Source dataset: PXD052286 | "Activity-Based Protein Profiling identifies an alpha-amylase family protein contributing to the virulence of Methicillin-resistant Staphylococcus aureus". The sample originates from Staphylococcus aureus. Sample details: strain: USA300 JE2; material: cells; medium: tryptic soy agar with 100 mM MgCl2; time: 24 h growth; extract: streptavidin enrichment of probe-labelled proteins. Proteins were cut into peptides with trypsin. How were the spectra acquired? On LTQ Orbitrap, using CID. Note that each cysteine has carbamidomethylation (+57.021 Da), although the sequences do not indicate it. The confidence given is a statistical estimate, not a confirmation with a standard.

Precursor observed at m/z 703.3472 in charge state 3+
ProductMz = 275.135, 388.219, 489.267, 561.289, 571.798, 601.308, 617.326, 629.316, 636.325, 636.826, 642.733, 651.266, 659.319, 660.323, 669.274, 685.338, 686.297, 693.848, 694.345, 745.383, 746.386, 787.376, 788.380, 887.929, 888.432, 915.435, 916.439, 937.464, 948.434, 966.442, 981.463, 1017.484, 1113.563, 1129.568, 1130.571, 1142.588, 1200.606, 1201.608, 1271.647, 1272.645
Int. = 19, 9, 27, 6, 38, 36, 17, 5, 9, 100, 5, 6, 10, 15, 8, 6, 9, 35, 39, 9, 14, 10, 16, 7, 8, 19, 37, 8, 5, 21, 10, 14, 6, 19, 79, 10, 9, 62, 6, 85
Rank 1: AYVSSETDIPFYAEAFGIK
How sure: 0.60
Alternative assignments: none
Peaks accounted for: y10(2+) at 571.798; b9 at 966.442; y10 at 1142.588; y16(2+) M+1 at 888.432; y17(2+) at 937.464; y16(2+) at 887.929; b9-H2O at 948.434